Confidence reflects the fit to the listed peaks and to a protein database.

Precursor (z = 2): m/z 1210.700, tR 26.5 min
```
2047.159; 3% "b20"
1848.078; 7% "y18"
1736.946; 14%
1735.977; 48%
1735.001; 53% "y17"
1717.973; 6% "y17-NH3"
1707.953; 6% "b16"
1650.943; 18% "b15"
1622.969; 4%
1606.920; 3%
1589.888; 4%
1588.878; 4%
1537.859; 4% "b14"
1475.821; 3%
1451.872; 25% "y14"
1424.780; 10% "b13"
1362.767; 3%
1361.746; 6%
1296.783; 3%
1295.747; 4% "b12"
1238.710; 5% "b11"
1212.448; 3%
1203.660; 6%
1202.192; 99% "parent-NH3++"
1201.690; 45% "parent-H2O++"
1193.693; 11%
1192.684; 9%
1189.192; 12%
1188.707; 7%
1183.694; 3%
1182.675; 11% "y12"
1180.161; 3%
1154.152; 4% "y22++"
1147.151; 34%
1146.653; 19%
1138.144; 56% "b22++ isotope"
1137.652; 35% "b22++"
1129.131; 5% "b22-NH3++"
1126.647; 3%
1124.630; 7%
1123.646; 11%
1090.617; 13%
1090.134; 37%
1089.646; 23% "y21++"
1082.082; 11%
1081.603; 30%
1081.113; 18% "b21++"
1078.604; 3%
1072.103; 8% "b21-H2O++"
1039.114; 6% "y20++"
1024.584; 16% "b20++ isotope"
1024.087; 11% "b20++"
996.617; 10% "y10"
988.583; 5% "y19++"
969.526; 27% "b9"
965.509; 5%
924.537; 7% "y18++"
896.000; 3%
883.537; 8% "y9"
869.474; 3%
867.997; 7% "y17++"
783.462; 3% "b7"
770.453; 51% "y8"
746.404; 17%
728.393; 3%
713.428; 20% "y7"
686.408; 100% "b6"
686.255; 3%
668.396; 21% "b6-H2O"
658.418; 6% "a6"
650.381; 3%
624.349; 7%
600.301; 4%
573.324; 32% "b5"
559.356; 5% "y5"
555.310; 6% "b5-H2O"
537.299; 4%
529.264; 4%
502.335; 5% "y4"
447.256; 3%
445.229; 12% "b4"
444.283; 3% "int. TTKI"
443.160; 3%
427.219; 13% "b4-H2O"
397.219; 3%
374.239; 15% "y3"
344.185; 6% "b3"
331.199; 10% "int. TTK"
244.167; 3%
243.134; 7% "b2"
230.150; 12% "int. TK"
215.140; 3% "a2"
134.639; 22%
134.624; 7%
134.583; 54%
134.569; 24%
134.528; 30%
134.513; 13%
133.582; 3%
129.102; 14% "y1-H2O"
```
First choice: IETTKIPADRIGELIGPGGKNIK - secure
PTMs: none | Formula: C107H186N30O33 | Calculated mass: 2419.3799 Da | Bond coverage: 19 of 22 | Species: Akkermansia muciniphila | Observed mass: 2419.385 Da

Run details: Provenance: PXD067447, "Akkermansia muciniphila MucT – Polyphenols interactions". The origin of the sample is Akkermansia muciniphila ATCC BAA-835. Sample details: strain: MucT (ATCC BAA-835); material: cells; medium: basal medium; treatment: vehicle control; time: 12 h. The proteins had been digested by trypsin. Fragmentation: HCD; instrument: Orbitrap Exploris 480.